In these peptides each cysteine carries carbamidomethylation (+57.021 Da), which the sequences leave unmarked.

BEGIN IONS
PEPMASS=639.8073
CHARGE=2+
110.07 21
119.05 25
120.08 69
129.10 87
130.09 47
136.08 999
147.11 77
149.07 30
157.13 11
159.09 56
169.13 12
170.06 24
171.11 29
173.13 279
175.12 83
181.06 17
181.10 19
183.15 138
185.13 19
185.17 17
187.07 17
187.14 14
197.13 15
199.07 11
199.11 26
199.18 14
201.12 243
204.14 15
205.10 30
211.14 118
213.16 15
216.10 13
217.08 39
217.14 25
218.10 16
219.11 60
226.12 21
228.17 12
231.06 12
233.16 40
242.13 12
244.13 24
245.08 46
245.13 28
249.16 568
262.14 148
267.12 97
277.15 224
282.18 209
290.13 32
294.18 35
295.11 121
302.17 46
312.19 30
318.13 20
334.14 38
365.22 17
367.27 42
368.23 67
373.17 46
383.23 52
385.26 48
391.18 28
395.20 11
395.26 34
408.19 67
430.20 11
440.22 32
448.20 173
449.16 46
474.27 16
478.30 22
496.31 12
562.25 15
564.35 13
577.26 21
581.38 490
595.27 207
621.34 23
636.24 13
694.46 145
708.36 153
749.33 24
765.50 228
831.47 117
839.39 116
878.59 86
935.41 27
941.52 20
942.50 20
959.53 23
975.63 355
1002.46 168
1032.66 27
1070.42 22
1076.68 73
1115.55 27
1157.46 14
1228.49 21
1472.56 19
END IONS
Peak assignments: 136.08 is Y immonium, 249.16 is a2+, 277.15 is b2+, 595.27 is y5+, 448.20 is y4+, 1002.46 is y8+, 708.36 is y6+, 262.14 is y2+, 295.11 is int YM, 839.39 is y7+, 267.12 is int YM-CO, 129.10 is y1-H2O+, 147.11 is y1+, 120.08 is F immonium, 408.19 is int LYM, 130.09 is y1-NH3+, 245.08 is int ED, 373.17 is y3-H2O+, 217.08 is int ED-CO, 334.14 is int FGE, 440.22 is b3+, 205.10 is int FG, 391.18 is y3+, 245.13 is int ML, 1115.55 is y9+, 217.14 is int ML-CO, 244.13 is y2-H2O+, 577.26 is y5-H2O+, 187.07 is int GE, 430.20 is y4-H2O+
Shortlist:
1. YLYMLFGEDK - 0.99
Mods: none; Calculated monoisotopic mass: 1277.6002 Da; Cleavages seen: 9 of 9; Neutral mass: 1277.600 Da; Order not shown by the fragments: none

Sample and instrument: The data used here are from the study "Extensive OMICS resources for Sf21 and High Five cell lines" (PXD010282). The study covers Spodoptera frugiperda and Trichoplusia ni. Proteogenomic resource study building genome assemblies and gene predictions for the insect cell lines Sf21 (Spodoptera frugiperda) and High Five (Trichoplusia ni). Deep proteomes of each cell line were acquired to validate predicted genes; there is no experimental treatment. Experimental condition: strain: Sf21; material: cells; extract: tryptic peptides, high pH reversed-phase prefractionated; method: MaxQuant Andromeda peak list, HCD FTMS. Protease used: trypsin. These are deconvoluted peaks, so an ion of higher charge, the precursor included, can appear at its 1+ m/z.